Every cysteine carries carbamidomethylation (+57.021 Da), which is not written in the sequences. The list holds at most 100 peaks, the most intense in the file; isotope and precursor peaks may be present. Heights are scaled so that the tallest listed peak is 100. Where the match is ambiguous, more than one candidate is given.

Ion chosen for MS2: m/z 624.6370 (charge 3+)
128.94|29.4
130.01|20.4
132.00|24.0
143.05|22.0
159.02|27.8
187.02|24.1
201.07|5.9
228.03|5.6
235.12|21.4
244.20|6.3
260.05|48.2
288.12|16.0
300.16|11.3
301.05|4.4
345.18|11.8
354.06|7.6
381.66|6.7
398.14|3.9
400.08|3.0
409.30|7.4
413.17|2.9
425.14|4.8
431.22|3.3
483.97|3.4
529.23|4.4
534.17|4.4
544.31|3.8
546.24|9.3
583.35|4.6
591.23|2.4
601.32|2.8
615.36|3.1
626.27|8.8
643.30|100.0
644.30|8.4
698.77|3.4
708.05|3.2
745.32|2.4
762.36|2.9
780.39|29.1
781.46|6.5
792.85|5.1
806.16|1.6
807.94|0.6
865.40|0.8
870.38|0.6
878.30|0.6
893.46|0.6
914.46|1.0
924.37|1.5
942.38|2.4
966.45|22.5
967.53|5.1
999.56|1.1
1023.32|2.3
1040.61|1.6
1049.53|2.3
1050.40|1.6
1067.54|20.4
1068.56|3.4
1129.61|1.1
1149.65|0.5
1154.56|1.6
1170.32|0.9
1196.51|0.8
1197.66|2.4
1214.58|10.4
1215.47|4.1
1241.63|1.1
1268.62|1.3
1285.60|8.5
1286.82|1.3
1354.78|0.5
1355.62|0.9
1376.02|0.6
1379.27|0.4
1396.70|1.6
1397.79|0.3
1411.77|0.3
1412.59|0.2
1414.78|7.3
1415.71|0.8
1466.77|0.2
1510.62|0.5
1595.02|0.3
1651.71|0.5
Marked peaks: y5 (643.30) | a2 (260.05) | y6 (780.39) | imm(W) (159.02) | y7 (966.45) | y8 (1067.54) | b2 (288.12) | b3 (345.18) | y9 (1214.58) | y4 (546.24) | y10 (1285.60) | y5 13C (644.30) | y3 (409.30) | y11 (1414.78) | y6 13C (781.46) | y7 13C (967.53) | y13²⁺ (792.85) | y8²⁺ (534.17) | y9 13C (1215.47) | y8 13C (1068.56) | y7²⁺ (483.97) | y11²⁺ (708.05) | b10²⁺ (615.36) | y6-H2O (762.36) | y8-H2O (1049.53) | y8-H2O 13C (1050.40) | y11 13C (1415.71)
Possible identities:
#1 TWGIEAFTWHPHYAR - very strong
Chemical formula: C90H118N24O21
Calculated mass: 1870.8903 Da
Mass error: -0.6 ppm
Bonds covered: 11 of 14
Residues whose order the peaks leave open: T1-W2, Y13-R15

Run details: Sample source (organism): Danio rerio. enzyme=trypsin. The fragmentation method was HCD, and the measurements were made on LTQ Orbitrap. The fragment scans are low resolution (about ±0.5 m/z).